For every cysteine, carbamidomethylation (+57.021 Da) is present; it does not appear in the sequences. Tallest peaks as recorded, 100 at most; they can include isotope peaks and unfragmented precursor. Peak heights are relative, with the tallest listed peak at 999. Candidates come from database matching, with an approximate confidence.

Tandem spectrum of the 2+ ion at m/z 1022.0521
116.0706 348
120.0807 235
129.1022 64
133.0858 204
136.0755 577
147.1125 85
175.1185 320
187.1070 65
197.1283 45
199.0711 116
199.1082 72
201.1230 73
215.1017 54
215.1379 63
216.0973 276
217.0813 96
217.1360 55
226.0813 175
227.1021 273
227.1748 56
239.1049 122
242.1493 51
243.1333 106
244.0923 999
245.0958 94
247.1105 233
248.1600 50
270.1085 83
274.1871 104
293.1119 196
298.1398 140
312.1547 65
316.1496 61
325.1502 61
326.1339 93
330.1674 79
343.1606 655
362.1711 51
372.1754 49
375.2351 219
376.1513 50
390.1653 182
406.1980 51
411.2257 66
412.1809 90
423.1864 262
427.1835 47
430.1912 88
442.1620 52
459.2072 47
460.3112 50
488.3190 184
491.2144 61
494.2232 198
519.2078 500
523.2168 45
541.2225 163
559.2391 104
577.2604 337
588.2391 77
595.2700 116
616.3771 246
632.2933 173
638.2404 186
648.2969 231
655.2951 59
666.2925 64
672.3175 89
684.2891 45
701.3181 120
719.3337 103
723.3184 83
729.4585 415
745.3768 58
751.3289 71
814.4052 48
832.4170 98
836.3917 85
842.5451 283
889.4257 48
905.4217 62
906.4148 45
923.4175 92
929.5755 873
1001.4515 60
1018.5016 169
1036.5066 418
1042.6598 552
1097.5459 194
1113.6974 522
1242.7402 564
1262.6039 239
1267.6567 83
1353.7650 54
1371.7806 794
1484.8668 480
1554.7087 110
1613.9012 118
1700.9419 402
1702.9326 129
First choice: NEVSELEEALSILQLTVR (99%)
Chemical formula: C88H151N23O32
Calculated monoisotopic mass: 2042.0895 Da
Share of listed intensity explained: 57%
Bonds covered: 16 of 17
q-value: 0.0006
Precursor neutral mass: 2042.090 Da
Order taken from the database: N1-E2
Labelled peaks:
- 175.1185: y1
- 187.1070: VS internal
- 197.1283: LT-H2O internal
- 199.0711: SE-H2O internal
- 201.1230: LS internal
- 215.1379: LT internal
- 216.0973: a2
- 217.0813: SE internal
- 226.0813: b2-H2O
- 227.1748: IL internal
- 242.1493: LQ internal
- 243.1333: EL internal
- 244.0923: b2
- 245.0958: b2 isotope
- 274.1871: y2
- 298.1398: EVS-H2O internal
- 312.1547: SEL-H2O internal
- 316.1496: EVS internal
- 325.1502: b3-H2O
- 326.1339: b3-NH3
- 330.1674: SEL internal
- 343.1606: b3
- 372.1754: ELE internal
- 375.2351: y3
- 412.1809: b4-H2O
- 430.1912: b4
- 459.2072: SELE internal
- 488.3190: y4
- 541.2225: b5-H2O
- 559.2391: b5
- 616.3771: y5
- 655.2951: b6-NH3
- 672.3175: b6
- 729.4585: y6
- 842.5451: y7
- 929.5755: y8
- 1042.6598: y9
- 1113.6974: y10
- 1242.7402: y11
- 1353.7650: y12-H2O
- 1371.7806: y12
- 1484.8668: y13
- 1613.9012: y14
- 1700.9419: y15

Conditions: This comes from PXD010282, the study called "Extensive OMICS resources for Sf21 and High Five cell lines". The study covers Spodoptera frugiperda and Trichoplusia ni. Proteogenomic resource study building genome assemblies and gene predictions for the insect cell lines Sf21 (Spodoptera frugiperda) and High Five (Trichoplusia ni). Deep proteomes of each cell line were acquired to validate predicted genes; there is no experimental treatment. Recorded for this sample: strain: Sf21; material: cells; extract: tryptic peptides, high pH reversed-phase prefractionated; method: MaxQuant Andromeda peak list, HCD FTMS. Peptides were generated by digestion with trypsin. Peaks come from MaxQuant's processed lists, in which most multiply charged fragments are given as 1+.